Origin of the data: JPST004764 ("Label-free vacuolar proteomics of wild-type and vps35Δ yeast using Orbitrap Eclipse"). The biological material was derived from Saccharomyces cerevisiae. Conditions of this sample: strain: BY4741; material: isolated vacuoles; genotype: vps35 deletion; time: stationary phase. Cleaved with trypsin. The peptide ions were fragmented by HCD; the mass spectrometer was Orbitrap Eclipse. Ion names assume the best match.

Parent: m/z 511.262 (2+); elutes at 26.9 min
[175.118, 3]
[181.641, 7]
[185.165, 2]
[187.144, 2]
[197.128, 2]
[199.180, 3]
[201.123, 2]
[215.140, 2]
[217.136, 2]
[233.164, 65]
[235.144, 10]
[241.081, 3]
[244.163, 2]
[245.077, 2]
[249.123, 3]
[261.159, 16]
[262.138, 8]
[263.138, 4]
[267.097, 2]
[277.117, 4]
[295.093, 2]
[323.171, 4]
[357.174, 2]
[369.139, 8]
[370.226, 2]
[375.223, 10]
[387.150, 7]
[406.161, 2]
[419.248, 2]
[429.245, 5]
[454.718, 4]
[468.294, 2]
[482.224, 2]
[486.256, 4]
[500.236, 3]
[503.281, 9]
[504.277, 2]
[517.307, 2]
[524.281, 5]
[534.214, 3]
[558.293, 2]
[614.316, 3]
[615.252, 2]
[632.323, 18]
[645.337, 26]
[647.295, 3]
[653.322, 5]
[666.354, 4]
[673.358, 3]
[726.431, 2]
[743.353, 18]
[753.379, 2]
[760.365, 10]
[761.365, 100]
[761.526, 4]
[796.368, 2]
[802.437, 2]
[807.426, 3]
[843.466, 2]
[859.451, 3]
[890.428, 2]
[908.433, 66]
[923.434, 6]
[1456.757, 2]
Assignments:
mz,ion
262.138,y2 +DK
375.223,y3 +L
503.281,y4 +Q
632.323,y5 +E
761.365,y6 +E
908.433,y7 +F
454.718,y7 2+
261.159,b2 +LF
647.295,b5 +EEQ
486.256,y4-NH3
614.316,y5-H2O
890.428,y7-H2O
743.353,b6-NH3
233.164,a2
249.123,int FE-CO
277.117,int FE
357.174,int QLD
369.139,int EEQ-H2O
387.150,int EEQ
406.161,int FEE
500.236,int EEQL
534.214,int FEEQ
Proposed sequence: LFEEQLDK
Posterior probability: 99%
Modifications: none
Theoretical neutral mass: 1020.5128 Da
Matched intensity: 70%
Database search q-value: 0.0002
Source protein: Mitochondrial import receptor subunit TOM70 (TOM70, P07213)
Position in protein: 311-318
Measured neutral mass: 1020.509 Da